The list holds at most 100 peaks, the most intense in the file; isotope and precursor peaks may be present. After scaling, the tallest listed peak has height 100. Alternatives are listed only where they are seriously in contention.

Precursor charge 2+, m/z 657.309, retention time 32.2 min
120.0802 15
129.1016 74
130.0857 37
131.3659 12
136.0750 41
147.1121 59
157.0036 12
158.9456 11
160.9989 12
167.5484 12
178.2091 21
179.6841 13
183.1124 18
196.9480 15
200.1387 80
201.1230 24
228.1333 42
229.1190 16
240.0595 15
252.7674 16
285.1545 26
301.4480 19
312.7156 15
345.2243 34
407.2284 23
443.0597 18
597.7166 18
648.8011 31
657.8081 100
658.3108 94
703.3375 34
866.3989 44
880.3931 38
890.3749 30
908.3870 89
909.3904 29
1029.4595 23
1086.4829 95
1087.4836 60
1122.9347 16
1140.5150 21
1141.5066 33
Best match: NLGYYENDGLR
Match probability: 0.99
Elemental formula: C57H84N16O20 | Intensity explained: 36% | Cleavages seen: 5 of 10 | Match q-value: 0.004 | Protein's organism: Flavobacterium johnsoniae | Observed mass: 1312.603 Da
Matched peaks: imm Y (136.0750) | a2 (200.1387) | b2 (228.1333) | b3 (285.1545) | y3 (345.2243) | precursor-NH3(2+) (648.8011) | y6 (703.3375) | y7 (866.3989) | y8 (1029.4595) | y9 (1086.4829) | y9 iso1 (1087.4836)

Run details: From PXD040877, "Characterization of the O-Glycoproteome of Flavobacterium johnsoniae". organism=Flavobacterium johnsoniae UW101. Recorded for this sample: strain: UW101; extract: SDS-PAGE gel bands, trypsin digest. Protease used: trypsin. The instrument used was Orbitrap Fusion Lumos.